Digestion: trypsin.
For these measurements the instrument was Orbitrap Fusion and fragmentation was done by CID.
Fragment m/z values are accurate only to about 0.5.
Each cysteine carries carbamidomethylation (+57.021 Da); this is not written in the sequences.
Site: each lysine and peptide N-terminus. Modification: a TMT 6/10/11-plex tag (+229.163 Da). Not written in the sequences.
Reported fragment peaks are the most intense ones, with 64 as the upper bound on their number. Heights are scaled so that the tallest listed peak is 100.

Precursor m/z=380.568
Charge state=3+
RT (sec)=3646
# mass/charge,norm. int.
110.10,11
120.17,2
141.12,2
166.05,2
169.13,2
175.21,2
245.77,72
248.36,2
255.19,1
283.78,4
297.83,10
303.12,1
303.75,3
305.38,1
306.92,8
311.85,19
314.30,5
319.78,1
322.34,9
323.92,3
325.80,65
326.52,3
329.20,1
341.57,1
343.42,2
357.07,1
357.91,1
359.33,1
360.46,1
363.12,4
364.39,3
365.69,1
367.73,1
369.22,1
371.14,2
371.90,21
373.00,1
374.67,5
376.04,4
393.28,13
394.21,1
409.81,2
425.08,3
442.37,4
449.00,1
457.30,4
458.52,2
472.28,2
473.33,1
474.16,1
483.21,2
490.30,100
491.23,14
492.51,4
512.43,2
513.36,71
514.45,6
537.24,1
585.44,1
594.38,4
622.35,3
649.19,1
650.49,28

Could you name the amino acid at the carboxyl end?
Arginine, symbol R.

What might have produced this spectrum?
1) VLAHPAFR [very high, 99%]

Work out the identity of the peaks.
490.30 y4; 245.77 y4^2; 513.36 b3; 325.80 b4^2; 650.49 b4; 491.23 y4 isotope; 393.28 y3; 110.10 immonium H; 322.34 y2; 514.45 b3 isotope; 314.30 y5^2; 442.37 b2; 175.21 y1; 120.17 immonium F; 394.21 y3 isotope

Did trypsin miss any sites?
No site was missed.

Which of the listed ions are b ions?
b2, b3 and b4.